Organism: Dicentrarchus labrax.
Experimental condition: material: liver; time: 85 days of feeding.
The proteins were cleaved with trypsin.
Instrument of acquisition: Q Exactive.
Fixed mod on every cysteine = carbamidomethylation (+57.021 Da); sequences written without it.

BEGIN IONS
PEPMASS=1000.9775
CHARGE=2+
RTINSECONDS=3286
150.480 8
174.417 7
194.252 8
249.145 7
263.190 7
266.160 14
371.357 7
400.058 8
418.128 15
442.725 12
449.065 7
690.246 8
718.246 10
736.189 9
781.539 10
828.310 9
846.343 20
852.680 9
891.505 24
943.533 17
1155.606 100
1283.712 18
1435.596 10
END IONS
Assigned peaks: 943.53 -> y(8); 1155.61 -> y(10); 1283.71 -> y(11); 418.13 -> b(3); 718.25 -> b(5); 846.34 -> b(6); 266.16 -> HK internal
Likeliest peptide: [Acetyl]-MEDYHKPDQQTVQALR [0.90]
Mods: acetylation on the N-terminus | Formula: C85H133N25O29S | Error: -0.9 ppm | Matched intensity: 56% | Bond coverage: 4 of 15 | Neutral mass: 1999.940 Da | Order taken from the database: M1-D3, Y4-H5, P7-D8, Q9-R16